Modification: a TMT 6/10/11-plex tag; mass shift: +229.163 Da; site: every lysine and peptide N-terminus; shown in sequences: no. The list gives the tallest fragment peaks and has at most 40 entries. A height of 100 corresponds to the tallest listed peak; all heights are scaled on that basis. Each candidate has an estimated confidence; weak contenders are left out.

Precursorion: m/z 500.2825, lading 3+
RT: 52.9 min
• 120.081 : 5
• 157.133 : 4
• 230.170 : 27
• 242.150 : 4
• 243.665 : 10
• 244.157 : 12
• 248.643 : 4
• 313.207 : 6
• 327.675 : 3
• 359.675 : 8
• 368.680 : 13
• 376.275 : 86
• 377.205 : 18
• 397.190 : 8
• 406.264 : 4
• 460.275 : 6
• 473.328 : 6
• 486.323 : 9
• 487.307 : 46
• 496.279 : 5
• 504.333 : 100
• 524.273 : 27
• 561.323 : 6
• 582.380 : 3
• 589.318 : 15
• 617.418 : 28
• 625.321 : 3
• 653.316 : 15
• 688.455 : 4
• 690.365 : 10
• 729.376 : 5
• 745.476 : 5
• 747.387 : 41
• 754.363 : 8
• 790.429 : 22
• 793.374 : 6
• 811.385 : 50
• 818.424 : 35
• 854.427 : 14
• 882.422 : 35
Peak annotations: y1 +K at 376.275; y2 +Q at 504.333; y3 +L at 617.418; y4 +A at 688.455; y5 +G at 745.476; b1 +M[+15.9949] at 377.205; b2 +F at 524.273; b3 +E at 653.316; b4 +T at 754.363; b5 +G at 811.385; b6 +A at 882.422; y2-H2O at 486.323; y2-NH3 at 487.307; y2-NH3²⁺ at 244.157; b2-CH4SO at 460.275; b3-CH4SO at 589.318; b4-CH4SO at 690.365; b5-CH4SO at 747.387; b5-H2O at 793.374; b6-CH4SO at 818.424; a2 at 496.279; a3 at 625.321; a6 at 854.427; int. LQ at 242.150; imm F at 120.081; tag ion at 230.170
Rank 1: M[+15.9949]FETGALQK
Assignment confidence: firm, 99%
Elemental formula: C61[13C]8H113N13[15N]2O19S; Precursor mass error: -0.7 ppm; Bond coverage: 8 of 8; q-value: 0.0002; Order not shown by the fragments: none

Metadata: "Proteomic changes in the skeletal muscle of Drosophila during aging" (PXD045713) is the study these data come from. The origin of the sample is Drosophila melanogaster. The sample: run type: fraction series; strain: w1118; material: thorax (skeletal muscle), male; mixed conditions: age 1 week and 8 weeks; fraction: 1. For digestion, trypsin was used. Note that the data were acquired on Orbitrap Fusion with HCD fragmentation.